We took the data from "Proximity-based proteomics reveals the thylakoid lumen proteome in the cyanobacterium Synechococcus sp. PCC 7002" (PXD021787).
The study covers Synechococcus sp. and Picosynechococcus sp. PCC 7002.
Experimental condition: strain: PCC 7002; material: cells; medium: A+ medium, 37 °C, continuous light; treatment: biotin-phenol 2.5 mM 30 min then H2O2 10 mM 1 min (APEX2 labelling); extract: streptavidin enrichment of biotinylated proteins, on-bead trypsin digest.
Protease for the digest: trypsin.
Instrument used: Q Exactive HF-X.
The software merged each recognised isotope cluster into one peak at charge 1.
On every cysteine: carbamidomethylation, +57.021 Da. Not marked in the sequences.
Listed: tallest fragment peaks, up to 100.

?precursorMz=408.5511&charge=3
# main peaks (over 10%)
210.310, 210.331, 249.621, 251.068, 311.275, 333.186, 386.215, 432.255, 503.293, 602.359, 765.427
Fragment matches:
mz,ion
333.19,y3+ +SAR
432.26,y4+ +V
503.29,y5+ +A
602.36,y6+ +V
765.43,y7+ +Y
Putative IDs: {"SADGKYVAVSAR": "strong, 90%"}
PTMs: none
Calculated mass: 1222.6306 Da
Precursor mass error: +0.7 ppm
Matched intensity: 50%
Bonds covered: 5 of 11
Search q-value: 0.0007
Protein: Photosystem II assembly lipoprotein Ycf48 (ycf48, Q8RSW4)
Neutral mass: 1222.631 Da
Residues the ladder does not order: S1-K5, S10-R12